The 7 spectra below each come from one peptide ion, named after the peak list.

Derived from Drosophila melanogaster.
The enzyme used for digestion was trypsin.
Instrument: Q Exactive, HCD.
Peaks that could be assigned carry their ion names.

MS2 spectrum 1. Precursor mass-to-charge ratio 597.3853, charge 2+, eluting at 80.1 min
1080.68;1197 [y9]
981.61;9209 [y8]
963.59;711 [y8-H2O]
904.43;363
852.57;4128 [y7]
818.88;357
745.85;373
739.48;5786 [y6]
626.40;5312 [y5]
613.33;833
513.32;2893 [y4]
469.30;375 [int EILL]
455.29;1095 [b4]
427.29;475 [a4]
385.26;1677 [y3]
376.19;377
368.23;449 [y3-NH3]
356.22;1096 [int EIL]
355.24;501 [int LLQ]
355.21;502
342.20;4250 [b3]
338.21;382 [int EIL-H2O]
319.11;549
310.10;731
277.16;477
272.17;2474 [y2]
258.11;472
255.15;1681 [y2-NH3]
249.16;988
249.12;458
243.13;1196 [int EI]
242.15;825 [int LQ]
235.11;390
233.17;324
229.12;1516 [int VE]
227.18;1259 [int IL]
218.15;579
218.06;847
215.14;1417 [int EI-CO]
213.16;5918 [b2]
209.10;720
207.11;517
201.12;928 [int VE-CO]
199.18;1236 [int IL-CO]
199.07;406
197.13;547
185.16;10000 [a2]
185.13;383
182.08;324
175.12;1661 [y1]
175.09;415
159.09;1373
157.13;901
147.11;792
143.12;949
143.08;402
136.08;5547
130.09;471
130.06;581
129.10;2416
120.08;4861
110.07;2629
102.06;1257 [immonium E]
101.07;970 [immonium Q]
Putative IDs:
#1 IVEILLQLPR, 0.99
Modified residues: none | Calculated mass: 1192.7543 Da | Mass error: +1.4 ppm | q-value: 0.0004 | Protein: Nuclear RNA export factor 2 (nxf2, Q9VV73) | Protein positions: 666-675 | Specificity: one end was not made by the enzyme | Stretches of unproven order: none

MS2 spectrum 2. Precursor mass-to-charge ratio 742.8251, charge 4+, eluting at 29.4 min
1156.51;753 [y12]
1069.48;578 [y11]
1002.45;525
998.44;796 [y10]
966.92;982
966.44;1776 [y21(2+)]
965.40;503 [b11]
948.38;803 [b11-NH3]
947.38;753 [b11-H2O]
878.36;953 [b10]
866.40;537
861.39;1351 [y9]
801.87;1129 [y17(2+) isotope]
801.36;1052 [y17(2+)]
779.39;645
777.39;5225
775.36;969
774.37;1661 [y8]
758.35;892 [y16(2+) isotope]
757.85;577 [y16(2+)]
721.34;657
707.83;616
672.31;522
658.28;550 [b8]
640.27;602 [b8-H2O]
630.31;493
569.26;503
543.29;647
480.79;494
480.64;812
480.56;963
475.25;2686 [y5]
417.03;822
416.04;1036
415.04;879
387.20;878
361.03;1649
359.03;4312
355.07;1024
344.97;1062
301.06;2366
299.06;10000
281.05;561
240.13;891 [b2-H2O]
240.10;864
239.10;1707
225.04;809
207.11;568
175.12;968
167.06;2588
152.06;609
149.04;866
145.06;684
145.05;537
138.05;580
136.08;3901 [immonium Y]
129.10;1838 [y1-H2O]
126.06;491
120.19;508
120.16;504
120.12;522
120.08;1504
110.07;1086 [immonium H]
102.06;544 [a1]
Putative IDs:
#1 EKGN(+0.98)GGGGYGSAGGSESTASVSAHSPSDGPSSK at M+1, 0.90
Modified residues: deamidation on N4 | Calculated mass: 2966.2762 Da | Protein: ATP-dependent RNA helicase DDX42 (DmRH27, Q9VTC1) | Protein positions: 678-710 | Stretches of unproven order: E1-G8, Y9-G10, G13-E16, T18-V21, P26-D28, G29-K33

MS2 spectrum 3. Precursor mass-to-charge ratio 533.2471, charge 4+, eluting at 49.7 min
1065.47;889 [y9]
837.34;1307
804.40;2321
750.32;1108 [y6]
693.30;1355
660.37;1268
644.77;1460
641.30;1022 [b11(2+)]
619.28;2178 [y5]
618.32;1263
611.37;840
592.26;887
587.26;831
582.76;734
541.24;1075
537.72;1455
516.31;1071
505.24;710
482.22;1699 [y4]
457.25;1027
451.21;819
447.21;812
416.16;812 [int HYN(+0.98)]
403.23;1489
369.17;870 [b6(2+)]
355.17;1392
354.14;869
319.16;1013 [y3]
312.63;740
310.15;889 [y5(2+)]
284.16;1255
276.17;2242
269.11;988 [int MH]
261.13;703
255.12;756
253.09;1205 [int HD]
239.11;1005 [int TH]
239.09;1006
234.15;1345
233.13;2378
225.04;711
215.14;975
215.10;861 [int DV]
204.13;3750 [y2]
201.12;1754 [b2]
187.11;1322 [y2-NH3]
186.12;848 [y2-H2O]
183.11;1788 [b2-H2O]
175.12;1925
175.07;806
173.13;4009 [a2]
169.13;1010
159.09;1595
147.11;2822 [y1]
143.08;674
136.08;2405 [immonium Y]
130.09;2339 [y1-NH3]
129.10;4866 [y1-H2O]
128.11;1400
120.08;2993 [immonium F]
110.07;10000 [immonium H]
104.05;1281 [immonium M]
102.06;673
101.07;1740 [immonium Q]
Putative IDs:
#1 VTHDFHSLQTDVMHYN(+0.98)GK, 0.99
Modified residues: deamidation on N16 | Calculated mass: 2128.9636 Da | Mass error: -2.0 ppm | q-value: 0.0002 | Protein: Nuclear RNA export factor 2 (nxf2, Q9VV73) | Protein positions: 676-693 | Stretches of unproven order: V1-T2, H3-H6, S7-Q9, T10-D11

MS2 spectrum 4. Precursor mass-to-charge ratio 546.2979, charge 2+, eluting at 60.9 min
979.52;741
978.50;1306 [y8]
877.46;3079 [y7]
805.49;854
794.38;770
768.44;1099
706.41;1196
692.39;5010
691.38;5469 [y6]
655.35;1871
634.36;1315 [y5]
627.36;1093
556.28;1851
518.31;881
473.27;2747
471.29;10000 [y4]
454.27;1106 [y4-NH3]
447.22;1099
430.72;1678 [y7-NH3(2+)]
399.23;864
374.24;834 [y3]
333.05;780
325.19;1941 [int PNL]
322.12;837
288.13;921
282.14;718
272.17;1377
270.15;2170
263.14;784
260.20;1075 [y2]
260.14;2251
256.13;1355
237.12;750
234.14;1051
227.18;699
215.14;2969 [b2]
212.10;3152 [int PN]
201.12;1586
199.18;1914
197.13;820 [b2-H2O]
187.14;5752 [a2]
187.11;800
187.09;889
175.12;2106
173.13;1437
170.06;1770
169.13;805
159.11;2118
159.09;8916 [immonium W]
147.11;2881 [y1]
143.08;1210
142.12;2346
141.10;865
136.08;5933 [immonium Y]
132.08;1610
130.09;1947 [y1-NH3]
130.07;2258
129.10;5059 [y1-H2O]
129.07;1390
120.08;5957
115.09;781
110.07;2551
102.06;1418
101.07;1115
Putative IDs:
#1 ITWGYPNLK, 0.99
Modified residues: none | Calculated mass: 1090.5811 Da | Mass error: +0.1 ppm | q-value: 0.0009 | Protein: Large ribosomal subunit protein uL30 (RpL7, P32100) | Protein positions: 143-151 | Specificity: one end was not made by the enzyme | Stretches of unproven order: none

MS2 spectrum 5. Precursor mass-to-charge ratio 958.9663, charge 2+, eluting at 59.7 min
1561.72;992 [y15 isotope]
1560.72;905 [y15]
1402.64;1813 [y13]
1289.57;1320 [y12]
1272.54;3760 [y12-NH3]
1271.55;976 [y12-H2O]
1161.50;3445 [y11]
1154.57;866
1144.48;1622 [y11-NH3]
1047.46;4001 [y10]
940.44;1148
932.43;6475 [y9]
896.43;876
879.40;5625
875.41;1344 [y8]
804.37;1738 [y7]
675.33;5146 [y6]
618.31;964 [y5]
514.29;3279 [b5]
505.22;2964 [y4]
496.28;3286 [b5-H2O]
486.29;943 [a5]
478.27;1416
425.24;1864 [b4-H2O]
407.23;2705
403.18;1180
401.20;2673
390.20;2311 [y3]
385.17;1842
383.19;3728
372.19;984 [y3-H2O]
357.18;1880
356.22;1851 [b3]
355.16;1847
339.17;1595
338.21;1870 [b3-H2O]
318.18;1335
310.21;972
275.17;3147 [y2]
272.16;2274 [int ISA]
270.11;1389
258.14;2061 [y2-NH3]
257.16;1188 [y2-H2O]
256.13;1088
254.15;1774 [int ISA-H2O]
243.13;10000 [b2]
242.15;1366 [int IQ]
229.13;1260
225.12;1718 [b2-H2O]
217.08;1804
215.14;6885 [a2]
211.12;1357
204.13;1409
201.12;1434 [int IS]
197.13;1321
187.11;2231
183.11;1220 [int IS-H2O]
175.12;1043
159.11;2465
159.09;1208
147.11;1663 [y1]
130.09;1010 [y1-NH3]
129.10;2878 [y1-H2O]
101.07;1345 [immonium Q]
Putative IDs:
#1 ELISAIQNN(+0.98)GAEGLDDQK at M+1, 0.90
Modified residues: deamidation on N9 | Calculated mass: 1914.9171 Da | Protein: FI23980p1 (Gpkow, Q9VES0) | Protein positions: 115-132 | Stretches of unproven order: E1-L2, S4-A5

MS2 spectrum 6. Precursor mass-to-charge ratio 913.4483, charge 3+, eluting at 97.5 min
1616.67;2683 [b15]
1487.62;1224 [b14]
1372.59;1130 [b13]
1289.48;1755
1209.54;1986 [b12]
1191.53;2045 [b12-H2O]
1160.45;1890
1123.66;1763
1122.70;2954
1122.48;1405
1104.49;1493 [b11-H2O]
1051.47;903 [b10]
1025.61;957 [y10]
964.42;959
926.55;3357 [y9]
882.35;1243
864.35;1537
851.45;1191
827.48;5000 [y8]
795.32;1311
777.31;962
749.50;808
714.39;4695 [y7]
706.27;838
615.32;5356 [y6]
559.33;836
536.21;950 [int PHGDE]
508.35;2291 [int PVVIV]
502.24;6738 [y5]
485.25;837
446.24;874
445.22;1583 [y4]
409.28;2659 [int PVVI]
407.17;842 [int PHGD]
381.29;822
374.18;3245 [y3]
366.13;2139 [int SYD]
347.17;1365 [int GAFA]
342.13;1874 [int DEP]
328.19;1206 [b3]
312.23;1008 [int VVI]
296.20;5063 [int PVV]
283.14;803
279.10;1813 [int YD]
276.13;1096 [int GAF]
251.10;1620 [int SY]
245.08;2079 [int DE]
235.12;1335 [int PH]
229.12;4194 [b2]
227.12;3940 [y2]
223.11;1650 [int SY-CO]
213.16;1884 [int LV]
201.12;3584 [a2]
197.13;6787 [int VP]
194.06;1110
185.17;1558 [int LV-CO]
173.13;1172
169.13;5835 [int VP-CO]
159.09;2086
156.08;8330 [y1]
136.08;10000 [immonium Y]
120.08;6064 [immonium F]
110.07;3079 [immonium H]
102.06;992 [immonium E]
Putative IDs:
#1 DLVPHGDETSASYDEPVVIVIGAFAH, 0.99
Modified residues: none | Calculated mass: 2737.3235 Da | Mass error: -0.2 ppm | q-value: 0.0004 | Specificity: one end was not made by the enzyme | Stretches of unproven order: D1-L2, P4-S10, A11-S12

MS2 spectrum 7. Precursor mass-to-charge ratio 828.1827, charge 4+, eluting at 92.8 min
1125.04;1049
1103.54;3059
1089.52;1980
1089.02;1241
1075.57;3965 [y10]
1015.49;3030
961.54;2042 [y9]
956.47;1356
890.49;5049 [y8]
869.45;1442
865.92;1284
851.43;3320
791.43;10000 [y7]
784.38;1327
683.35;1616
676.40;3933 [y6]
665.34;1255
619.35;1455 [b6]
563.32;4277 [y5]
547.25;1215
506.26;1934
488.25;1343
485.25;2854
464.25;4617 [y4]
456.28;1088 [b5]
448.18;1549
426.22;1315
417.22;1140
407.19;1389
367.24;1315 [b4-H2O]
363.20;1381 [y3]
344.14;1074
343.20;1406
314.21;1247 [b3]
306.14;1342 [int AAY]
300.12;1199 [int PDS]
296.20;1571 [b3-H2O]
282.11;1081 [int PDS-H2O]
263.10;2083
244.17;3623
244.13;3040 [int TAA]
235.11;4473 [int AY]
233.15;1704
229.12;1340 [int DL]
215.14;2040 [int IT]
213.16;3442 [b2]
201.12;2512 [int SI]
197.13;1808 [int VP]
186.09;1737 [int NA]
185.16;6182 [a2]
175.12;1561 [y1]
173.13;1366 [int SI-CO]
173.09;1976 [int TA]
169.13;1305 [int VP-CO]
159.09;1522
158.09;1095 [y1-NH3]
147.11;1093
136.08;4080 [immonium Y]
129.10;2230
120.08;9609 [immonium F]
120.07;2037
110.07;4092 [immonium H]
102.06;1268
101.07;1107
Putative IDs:
#1 VITAAYVPVINYHTMFPDSINAVDLVTSTR at M+2, 0.85
#2 anything else, 0.15
Modified residues: none | Calculated mass: 3306.6958 Da | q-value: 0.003 | Protein: Caper, isoform A (Caper, Q9VM49) | Protein positions: 560-589 | Stretches of unproven order: V1-I2, V7-I20, S28-T29